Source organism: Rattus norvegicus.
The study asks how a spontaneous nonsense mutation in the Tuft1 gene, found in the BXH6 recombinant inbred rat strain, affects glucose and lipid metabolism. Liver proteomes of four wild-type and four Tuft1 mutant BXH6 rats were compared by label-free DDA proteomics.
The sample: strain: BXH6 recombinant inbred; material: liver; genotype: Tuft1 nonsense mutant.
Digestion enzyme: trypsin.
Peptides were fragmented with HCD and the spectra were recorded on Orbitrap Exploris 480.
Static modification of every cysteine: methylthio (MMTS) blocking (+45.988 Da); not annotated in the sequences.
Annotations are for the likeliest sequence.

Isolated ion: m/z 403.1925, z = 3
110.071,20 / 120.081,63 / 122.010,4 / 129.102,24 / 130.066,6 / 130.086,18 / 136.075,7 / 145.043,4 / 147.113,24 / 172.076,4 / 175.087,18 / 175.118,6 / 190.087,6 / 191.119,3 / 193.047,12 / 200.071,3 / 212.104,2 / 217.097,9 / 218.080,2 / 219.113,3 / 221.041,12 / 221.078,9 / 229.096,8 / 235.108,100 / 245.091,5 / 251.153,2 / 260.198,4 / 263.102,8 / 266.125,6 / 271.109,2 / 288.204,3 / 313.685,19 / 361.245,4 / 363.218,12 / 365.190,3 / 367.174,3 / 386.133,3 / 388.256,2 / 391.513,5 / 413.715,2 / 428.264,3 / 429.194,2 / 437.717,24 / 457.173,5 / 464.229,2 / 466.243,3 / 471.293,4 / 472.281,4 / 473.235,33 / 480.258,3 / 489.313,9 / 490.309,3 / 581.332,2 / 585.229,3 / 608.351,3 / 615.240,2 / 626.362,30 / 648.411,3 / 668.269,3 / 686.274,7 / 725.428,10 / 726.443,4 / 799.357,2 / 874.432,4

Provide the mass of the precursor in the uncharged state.
Computed: 1206.556 Da. Method: (m/z − 1.00728) × 3.

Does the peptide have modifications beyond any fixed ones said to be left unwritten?
No reportable modification.

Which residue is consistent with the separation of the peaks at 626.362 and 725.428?
The separation is 99.066, consistent with valine (V) at residue mass 99.068.

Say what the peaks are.
H immonium = 110.071, F immonium = 120.081, y1-18 = 129.102, y1-17 = 130.086, y1 = 147.113, internal FA-28 = 191.119, internal AC-28 = 193.047, internal FA = 219.113, internal AC = 221.041, a2 = 235.108, b2-18 = 245.091, y2 = 260.198, b2 = 263.102, internal HQ = 266.125, y5^2+ = 313.685, y3 = 361.245, y6^2+ = 363.218, internal VHQ = 365.190, internal HQT = 367.174, internal CVH = 386.133, y7^2+ = 437.717, y8-18^2+ = 464.229, internal VHQT = 466.243, y4-18 = 471.293, y4-17 = 472.281, y8^2+ = 473.235, internal HQTL = 480.258, y5-18 = 608.351, y5 = 626.362, y6 = 725.428, y7 = 874.432

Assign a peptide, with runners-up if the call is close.
DFACVHQTLK
Estimated confidence: 99%
Other contenders: nothing close

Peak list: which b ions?
b2.

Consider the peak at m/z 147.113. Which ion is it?
m/z 147.113 corresponds to y1, i.e. the last residue (K), charge 1+.

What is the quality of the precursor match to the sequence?
A theoretical m/z of 403.1915 puts the error at +2.6 ppm.